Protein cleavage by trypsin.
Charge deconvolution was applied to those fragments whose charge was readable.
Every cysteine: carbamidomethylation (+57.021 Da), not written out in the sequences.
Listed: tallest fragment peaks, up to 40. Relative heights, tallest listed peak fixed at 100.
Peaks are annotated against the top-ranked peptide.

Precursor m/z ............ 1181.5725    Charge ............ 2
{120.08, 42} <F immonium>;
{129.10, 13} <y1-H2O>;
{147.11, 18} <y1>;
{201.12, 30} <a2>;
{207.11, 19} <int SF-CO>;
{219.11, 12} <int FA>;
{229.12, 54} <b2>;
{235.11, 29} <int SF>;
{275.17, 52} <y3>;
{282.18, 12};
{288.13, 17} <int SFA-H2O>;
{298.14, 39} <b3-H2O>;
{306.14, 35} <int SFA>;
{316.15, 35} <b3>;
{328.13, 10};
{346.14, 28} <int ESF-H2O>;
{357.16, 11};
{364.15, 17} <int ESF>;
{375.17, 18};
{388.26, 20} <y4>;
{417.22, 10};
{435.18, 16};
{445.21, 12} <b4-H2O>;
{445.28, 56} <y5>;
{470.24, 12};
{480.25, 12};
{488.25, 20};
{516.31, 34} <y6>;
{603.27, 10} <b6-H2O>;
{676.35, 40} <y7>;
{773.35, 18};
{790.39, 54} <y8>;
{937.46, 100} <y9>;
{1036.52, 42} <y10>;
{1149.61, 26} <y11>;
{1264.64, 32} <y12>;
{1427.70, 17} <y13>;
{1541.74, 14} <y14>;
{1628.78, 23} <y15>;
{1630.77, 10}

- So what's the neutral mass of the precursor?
  Taking the proton mass 1.00728 off the m/z and then multiplying by 2 gives 2361.130 Da.

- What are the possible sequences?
  1. VESFASLSNYDLVFNCAGLGAK: very strong